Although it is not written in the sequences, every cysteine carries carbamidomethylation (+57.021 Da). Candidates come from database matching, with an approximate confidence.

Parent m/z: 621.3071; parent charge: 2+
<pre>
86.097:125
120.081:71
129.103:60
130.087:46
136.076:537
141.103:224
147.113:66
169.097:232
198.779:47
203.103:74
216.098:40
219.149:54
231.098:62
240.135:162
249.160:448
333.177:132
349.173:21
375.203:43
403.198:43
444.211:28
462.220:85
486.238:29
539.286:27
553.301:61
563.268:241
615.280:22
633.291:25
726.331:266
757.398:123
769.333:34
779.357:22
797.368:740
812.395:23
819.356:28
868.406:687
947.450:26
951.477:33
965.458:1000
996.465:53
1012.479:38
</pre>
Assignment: YLPAAYTEGEK
Match confidence: very high, 99%
Molecular formula: C57H84N12O19
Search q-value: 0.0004
Residues the ladder does not order: Y1-L2, G9-E10
Ion assignments:
- 86.097: immonium L/I
- 129.103: y1-H2O+
- 130.087: y1-NH3+
- 136.076: immonium Y
- 141.103: int. PA-CO
- 147.113: y1+
- 169.097: int. PA
- 203.103: int. TE-CO
- 231.098: int. TE
- 240.135: int. PAA
- 249.160: a2+
- 333.177: y3+
- 403.198: int. PAAY
- 444.211: y4-H2O+
- 462.220: y4+
- 563.268: y5+
- 633.291: int. PAAYTE
- 726.331: y6+
- 779.357: y7-H2O+
- 797.368: y7+
- 868.406: y8+
- 947.450: y9-H2O+
- 965.458: y9+

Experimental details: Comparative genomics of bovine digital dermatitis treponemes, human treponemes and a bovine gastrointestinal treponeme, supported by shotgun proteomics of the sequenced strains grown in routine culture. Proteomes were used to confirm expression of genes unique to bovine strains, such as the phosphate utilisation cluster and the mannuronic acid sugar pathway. The sample: organism: Treponema phagedenis; material: cell pellet. The peptides come from proteins digested with trypsin. The instrument in this experiment was Q Exactive.